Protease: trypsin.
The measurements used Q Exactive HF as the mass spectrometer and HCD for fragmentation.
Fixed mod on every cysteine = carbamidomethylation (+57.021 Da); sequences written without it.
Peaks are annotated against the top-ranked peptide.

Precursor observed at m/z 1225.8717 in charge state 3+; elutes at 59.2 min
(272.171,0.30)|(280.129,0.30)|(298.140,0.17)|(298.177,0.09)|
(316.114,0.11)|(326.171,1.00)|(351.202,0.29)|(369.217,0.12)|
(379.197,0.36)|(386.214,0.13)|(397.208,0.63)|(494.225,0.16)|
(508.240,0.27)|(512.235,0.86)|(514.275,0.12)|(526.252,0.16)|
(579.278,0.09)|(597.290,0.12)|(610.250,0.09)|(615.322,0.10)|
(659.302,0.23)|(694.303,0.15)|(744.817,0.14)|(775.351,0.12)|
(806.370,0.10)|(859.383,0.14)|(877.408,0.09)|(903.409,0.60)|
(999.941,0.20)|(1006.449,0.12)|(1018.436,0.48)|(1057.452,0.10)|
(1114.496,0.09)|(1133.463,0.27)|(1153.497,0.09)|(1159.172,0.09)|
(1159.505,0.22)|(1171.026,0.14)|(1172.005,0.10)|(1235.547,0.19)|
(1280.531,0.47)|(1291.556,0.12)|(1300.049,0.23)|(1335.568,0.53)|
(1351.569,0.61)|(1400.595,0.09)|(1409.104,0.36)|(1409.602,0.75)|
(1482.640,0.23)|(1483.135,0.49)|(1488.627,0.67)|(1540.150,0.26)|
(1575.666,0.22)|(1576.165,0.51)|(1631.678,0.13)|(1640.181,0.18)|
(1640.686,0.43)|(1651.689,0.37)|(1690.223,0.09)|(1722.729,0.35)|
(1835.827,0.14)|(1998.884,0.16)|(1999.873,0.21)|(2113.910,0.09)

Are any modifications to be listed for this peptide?
None.

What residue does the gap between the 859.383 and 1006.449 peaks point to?
The gap equals 147.066 and corresponds to phenylalanine (F), which has a residue mass of 147.068.

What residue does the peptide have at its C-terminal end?
Residue: arginine (R).

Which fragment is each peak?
{"272.171": "y2", "386.214": "y3", "514.275": "y5", "615.322": "y6", "775.351": "y7", "903.409": "y8", "1018.436": "y9", "1133.463": "y10", "1280.531": "y11", "1351.569": "y12", "1488.627": "y13", "744.817": "y13²⁺", "1651.689": "y14", "1722.729": "y15", "1835.827": "y16", "1998.884": "y17", "999.941": "y17²⁺", "2113.910": "y18", "1057.452": "y18²⁺", "1171.026": "y20²⁺", "1235.547": "y21²⁺", "1300.049": "y22²⁺", "1409.104": "y24²⁺", "1482.640": "y25²⁺", "1540.150": "y26²⁺", "1575.666": "y27²⁺", "1640.181": "y28²⁺", "1159.172": "y30³⁺", "298.140": "b3", "397.208": "b4", "526.252": "b5", "597.290": "b6", "859.383": "b8", "1006.449": "b9", "1335.568": "b12", "1291.556": "y22-NH3²⁺", "1400.595": "y24-NH3²⁺", "1631.678": "y28-NH3²⁺", "280.129": "b3-H2O", "379.197": "b4-H2O", "508.240": "b5-H2O", "579.278": "b6-H2O", "694.303": "b7-H2O", "316.114": "int(EAD)", "326.171": "int(PVE)", "512.235": "int(PVEAD)", "659.302": "int(PVEADF)", "1159.505": "y30³⁺ isotope", "1409.602": "y24²⁺ isotope", "1483.135": "y25²⁺ isotope", "1576.165": "y27²⁺ isotope", "1640.686": "y28²⁺ isotope", "1999.873": "y17 isotope"}

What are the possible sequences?
EAPVEADFFAEENLDYLAYHAFDDQCTGANPR (prob. 99%)